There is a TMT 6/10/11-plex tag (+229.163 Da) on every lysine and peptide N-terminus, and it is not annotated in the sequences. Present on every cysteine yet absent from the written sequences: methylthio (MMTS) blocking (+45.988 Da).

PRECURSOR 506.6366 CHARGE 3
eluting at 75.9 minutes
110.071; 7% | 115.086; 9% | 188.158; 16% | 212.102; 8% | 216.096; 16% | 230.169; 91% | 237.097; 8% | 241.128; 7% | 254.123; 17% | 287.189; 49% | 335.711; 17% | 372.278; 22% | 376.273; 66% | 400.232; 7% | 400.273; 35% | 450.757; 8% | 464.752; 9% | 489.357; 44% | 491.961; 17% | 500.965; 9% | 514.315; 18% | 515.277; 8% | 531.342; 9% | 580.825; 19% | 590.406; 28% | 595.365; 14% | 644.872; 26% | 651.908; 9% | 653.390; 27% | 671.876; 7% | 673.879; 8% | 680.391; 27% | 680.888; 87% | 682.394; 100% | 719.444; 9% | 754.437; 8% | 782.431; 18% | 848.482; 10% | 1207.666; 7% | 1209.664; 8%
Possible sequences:
1. GINREETLK, 99%
Modifications: only the fixed ones
Molecular formula: C60[13C]8H118N16[15N]2O20
Mass error: -6.5 ppm
Bond coverage: 8 of 8
Protein: [F-actin]-monooxygenase MICAL1 (Mical1, D3ZBP4)
Taxon: Rattus norvegicus
Residues whose order the peaks leave open: none
Annotated peaks: 230.169 whole tag | 376.273 y1 | 287.189 b1 | 489.357 y2 | 400.273 b2 | 590.406 y3 | 653.390 b4-NH3 | 372.278 a2 | 514.315 b3 | 782.431 b5-NH3 | 335.711 b4++ | 848.482 y5 | 719.444 y4 | 500.965 p-NH3+++ | 464.752 b6++ | 515.277 b7++ | 400.232 b5++

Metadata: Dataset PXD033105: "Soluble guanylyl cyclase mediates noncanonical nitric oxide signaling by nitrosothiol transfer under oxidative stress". The study's record names Mus musculus and Rattus norvegicus. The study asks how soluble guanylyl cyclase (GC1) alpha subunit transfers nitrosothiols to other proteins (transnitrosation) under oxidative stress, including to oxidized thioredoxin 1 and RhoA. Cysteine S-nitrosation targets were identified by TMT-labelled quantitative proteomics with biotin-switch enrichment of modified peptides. Digested with trypsin. Which instrument? Q Exactive HF.